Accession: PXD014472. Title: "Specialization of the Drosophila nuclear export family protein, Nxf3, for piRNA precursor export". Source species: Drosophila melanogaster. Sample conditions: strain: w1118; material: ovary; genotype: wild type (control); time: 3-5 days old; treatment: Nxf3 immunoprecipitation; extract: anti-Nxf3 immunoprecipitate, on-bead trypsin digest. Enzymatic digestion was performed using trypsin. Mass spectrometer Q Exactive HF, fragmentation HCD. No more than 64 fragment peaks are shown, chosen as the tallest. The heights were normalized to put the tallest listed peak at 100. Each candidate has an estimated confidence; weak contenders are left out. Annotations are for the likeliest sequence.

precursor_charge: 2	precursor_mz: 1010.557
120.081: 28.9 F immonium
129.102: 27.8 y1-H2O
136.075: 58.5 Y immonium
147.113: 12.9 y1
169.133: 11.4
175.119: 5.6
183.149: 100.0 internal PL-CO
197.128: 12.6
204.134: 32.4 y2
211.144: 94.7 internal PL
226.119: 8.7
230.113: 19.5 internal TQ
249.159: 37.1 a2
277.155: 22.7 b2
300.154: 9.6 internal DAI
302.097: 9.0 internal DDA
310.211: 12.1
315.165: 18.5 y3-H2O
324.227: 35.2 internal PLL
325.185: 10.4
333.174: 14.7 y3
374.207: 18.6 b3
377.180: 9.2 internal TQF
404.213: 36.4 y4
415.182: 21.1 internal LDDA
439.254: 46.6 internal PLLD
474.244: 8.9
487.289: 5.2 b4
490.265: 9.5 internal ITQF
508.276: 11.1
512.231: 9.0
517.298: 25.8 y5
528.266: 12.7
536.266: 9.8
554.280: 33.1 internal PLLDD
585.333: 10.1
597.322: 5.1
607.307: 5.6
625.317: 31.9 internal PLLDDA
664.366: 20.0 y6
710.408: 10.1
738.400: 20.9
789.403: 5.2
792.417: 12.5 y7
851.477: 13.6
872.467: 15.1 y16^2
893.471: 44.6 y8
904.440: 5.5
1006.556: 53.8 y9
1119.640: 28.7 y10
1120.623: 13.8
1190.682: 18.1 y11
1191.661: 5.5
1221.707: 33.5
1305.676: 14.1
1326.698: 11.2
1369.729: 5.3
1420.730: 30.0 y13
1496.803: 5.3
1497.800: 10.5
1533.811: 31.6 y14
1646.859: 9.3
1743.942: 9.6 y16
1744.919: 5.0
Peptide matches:
1. LYPLLDDAIITQFLAEGK, probability 0.99
Backbone bonds with an ion: 15 of 17
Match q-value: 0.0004
From protein: Importin subunit beta (Fs(2)Ket, O18388)
Position in protein: 839-856